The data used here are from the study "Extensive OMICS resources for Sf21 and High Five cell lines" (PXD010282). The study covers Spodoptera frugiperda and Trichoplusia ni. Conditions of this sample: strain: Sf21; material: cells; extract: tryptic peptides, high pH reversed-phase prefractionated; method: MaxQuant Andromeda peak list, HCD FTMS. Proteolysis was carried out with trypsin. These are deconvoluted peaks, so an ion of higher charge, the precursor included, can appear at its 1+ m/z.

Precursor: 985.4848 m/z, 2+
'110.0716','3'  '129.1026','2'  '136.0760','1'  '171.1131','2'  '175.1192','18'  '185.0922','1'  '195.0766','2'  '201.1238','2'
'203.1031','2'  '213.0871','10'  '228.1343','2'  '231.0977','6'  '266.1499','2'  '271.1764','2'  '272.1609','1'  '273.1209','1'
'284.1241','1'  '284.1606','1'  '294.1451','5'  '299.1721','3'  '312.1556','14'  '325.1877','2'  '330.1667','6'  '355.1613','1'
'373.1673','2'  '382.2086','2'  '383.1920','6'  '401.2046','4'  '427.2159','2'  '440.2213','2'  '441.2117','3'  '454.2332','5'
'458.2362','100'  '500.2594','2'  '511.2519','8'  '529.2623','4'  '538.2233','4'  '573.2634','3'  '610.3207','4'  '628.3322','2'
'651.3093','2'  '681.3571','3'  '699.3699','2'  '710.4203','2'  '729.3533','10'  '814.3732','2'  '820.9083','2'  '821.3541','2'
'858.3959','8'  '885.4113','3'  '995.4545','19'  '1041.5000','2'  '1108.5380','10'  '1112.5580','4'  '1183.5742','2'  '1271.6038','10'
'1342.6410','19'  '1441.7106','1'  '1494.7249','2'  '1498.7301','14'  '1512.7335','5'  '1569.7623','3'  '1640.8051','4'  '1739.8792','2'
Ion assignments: 110.07 Imm-H, 136.08 Imm-Y, 171.11 internal VA, 175.12 y1, 201.12 internal TV, 203.10 a2, 213.09 b2-H2O, 228.13 internal AGV, 231.10 b2, 272.16 internal TVA, 273.12 y2-NH3, 284.12 internal DPA, 299.17 internal VAAG, 312.16 b3-H2O, 330.17 b3, 383.19 b4-H2O, 401.20 b4, 440.22 y4-H2O, 441.21 y4-NH3, 454.23 b5-H2O, 458.24 y4, 511.25 b6-H2O, 529.26 b6, 573.26 y5, 610.32 b7-H2O, 628.33 b7, 681.36 b8-H2O, 699.37 b8, 729.35 y7, 820.91 y16^2+, 858.40 y8, 995.45 y9, 1108.54 y10, 1271.60 y11, 1342.64 y12, 1441.71 y13, 1494.72 b15-H2O, 1498.73 y14, 1512.73 b15, 1569.76 y15, 1640.81 y16, 1739.88 y17
Top hit: ETVAAGVAYLHEGVDPADR
How sure: 99%
Close rivals: none
PTMs: none
Formula: C85H132N24O30
Theoretical neutral mass: 1968.9541 Da
Precursor mass error: +0.5 ppm
Share of listed intensity explained: 88%
Backbone bonds with an ion: 14 of 18
Order not fixed by the main ion series: E1-T2, G13-V14, P16-D18